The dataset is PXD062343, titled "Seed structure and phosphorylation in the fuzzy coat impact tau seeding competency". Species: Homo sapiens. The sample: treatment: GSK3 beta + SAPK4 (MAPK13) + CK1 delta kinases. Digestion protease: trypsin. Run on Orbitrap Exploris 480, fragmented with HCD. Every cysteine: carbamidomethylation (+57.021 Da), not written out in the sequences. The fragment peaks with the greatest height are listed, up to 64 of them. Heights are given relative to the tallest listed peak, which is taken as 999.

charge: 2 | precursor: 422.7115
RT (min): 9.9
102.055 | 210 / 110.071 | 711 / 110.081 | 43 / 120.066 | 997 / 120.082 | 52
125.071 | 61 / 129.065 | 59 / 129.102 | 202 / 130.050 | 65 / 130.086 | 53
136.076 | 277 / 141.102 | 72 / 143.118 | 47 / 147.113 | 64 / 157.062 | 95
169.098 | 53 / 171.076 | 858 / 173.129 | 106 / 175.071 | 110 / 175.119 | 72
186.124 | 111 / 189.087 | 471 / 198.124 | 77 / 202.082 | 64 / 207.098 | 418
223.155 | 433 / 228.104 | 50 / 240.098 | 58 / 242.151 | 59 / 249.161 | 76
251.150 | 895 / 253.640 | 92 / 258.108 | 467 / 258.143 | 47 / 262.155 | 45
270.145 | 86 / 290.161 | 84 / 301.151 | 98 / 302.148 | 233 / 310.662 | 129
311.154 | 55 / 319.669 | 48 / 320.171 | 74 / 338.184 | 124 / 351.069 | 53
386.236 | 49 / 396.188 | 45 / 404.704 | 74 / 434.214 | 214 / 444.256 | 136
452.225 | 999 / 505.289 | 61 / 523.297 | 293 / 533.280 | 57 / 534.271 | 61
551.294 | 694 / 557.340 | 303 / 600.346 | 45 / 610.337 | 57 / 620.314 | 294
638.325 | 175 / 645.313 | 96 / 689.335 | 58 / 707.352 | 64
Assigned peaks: b4 452.225, y1 120.066, b2 251.150, H immonium 110.071, b5 551.294, y2-18 189.087, a2 223.155, y2 207.098, b6-18 620.314, a5 523.297, b4-18 434.214, y1-18 102.055, b6 638.325, b6-18^2 310.662, b3 338.184, int(SS) 175.071, int(SNV) 301.151, int(SS-18) 157.062, b3-18 320.171, int(SN) 202.082, y7 707.352, b5-17 534.271, b5-18 533.280, b6-17^2 311.154, b6^2 319.669
Rank 1: HLSNVSST
Est. probability: 99%
Molecular formula: C34H57N11O14; Monoisotopic mass: 843.4086 Da; Mass error: -0.2 ppm; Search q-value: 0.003; Source protein: Microtubule-associated protein tau (MAPT, P10636); Position in protein: 724-731; Neutral mass: 843.408 Da; Peptide ends: one end was not made by the enzyme